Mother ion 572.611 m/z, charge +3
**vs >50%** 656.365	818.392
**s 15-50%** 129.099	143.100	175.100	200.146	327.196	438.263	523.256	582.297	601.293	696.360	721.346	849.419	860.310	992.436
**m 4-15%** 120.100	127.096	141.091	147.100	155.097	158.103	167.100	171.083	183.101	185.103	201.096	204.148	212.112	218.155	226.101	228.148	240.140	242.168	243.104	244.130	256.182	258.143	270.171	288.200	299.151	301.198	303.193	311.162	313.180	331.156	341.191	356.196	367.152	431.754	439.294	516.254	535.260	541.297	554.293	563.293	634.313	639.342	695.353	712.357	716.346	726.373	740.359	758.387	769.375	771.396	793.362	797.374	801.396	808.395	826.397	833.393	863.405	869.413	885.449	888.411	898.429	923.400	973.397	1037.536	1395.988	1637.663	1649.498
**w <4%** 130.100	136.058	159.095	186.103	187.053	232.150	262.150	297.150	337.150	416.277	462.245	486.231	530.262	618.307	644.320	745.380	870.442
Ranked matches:
1. [Carbamidomethyl]-RAAPEASGTPSSDAVSR (0.30)
Marked peaks:
262.150 → y2
523.256 → y11-H2O 2+
530.262 → y5-NH3
582.297 → b5
634.313 → y6
716.346 → y15 2+
721.346 → y7
740.359 → b7
818.392 → y8
870.442 → a9
898.429 → b9

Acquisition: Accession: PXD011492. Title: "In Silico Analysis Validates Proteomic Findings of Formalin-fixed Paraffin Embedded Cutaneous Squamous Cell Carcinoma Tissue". The sample was obtained from Homo sapiens. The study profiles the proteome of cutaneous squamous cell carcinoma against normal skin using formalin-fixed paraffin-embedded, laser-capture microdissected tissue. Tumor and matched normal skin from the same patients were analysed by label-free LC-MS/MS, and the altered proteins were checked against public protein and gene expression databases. Sample details: material: skin tissue, formalin-fixed paraffin-embedded, laser-capture microdissected; clinical group: cutaneous squamous cell carcinoma tumor. enzyme=trypsin. Spectrometer: LTQ Orbitrap.